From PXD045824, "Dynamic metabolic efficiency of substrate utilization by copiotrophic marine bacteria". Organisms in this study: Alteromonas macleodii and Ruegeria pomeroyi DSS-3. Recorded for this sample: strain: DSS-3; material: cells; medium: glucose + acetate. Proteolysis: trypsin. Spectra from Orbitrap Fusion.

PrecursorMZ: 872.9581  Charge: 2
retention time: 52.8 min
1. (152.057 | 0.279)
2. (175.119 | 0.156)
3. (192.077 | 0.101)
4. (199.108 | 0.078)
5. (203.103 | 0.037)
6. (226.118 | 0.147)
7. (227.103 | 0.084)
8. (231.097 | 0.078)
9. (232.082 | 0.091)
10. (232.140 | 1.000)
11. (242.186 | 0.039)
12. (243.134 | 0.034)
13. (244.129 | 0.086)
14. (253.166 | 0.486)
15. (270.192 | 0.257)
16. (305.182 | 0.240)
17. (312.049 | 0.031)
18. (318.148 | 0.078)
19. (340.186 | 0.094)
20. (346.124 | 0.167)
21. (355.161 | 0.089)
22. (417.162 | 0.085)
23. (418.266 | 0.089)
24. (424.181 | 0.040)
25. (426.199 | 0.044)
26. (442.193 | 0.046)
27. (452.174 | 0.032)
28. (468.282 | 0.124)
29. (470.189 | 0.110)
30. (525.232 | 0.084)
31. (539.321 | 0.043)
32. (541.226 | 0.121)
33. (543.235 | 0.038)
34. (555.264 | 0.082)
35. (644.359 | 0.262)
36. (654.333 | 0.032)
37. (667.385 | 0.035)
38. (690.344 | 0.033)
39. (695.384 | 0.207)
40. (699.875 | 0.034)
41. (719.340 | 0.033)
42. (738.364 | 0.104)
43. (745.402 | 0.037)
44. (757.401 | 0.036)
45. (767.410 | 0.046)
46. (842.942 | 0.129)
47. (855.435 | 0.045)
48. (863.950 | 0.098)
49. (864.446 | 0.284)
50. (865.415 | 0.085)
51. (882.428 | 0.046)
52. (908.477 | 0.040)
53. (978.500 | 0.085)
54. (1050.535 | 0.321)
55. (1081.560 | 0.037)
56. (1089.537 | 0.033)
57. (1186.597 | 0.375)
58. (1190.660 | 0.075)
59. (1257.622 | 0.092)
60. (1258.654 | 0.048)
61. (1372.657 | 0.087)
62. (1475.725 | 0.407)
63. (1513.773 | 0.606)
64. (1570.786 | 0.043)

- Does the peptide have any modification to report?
  Modifications to report: none.

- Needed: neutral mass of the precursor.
  1743.902 Da, obtained as 2 × (m/z − 1.00728).

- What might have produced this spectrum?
  LRPGAAEPGEIVHADGR (confidence 99%)

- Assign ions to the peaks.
  * 175.12 = y1
* 232.14 = y2
* 555.26 = y5
* 654.33 = y6
* 767.41 = y7
* 1050.54 = y10
* 1475.73 = y15
* 738.36 = y15^2+
* 270.19 = b2
* 695.38 = b7
* 978.50 = b10
* 1190.66 = b12
* 699.88 = b14^2+
* 1513.77 = b15
* 1570.79 = b16
* 253.17 = b2-NH3
* 667.39 = a7
* 863.95 = precursor-H2O^2+
* 864.45 = precursor-NH3^2+
* 199.11 = int. EP-CO
* 226.12 = int. PGA
* 227.10 = int. EP
* 243.13 = int. EI
* 355.16 = int. AEPG
* 426.20 = int. PGAAE

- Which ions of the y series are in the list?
  y1, y2, y5, y6, y7, y10 and y15.

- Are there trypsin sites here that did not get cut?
  No missed sites.

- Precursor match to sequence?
  The expected m/z is 872.9581, making the error 0.0 ppm.

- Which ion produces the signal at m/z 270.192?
  The ion observed at m/z 270.192 is b2. It represents the first 2 residues (LR), charge 1+.